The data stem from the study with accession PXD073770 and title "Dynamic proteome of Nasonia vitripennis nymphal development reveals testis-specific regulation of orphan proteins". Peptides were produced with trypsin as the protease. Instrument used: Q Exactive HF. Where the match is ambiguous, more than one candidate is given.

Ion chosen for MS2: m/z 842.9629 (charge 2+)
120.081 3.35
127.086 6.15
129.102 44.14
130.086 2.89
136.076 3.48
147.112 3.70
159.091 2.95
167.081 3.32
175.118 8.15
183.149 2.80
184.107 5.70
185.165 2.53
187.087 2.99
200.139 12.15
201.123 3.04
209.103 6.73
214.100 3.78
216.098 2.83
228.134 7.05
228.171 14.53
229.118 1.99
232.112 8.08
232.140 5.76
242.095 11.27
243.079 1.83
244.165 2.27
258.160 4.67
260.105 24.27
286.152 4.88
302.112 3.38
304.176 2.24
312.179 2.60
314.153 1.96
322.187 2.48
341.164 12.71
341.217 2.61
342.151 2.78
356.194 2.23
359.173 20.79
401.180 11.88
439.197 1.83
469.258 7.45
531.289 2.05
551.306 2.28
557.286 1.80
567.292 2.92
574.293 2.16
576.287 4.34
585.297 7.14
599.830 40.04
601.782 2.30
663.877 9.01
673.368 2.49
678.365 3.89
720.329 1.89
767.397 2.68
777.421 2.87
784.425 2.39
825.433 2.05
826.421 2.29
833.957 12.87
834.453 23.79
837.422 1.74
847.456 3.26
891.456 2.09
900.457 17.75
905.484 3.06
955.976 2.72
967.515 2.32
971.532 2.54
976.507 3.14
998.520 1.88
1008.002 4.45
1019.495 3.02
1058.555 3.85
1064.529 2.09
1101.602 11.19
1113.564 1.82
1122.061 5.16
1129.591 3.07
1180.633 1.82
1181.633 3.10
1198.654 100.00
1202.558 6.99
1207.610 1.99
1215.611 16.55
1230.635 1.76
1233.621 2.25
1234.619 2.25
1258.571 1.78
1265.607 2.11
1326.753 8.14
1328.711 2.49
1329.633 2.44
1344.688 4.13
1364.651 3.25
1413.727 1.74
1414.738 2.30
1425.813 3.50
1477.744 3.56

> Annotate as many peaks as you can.
y1 +R = 175.118, y2 +G = 232.140, y5 +GLE = 531.289, y7 +VF = 777.421, y8 +Q = 905.484, y10 +PV = 1101.602, y10++ = 551.306, y11 +P = 1198.654, y11++ = 599.830, y12 +K = 1326.753, y12++ = 663.877, y13 +V = 1425.813, b2 +QM = 260.105, b3 +V = 359.173, y11-H2O = 1180.633, y11-NH3 = 1181.633, b2-H2O = 242.095, b2-NH3 = 243.079, b3-H2O = 341.164, b3-NH3 = 342.151, b4-H2O = 469.258, b5-NH3 = 567.292, a2 = 232.112, precursor-H2O++ = 833.957, precursor-NH3++ = 834.453, int VQ-CO = 200.139, int VQ = 228.134, int VK = 228.171, immonium F = 120.081

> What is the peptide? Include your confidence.
QMVKPPVQVFGLEGR
How sure: almost certain

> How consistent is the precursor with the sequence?
Theory gives m/z 842.9638; the error is then -1.1 ppm.

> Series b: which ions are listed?
b2 and b3.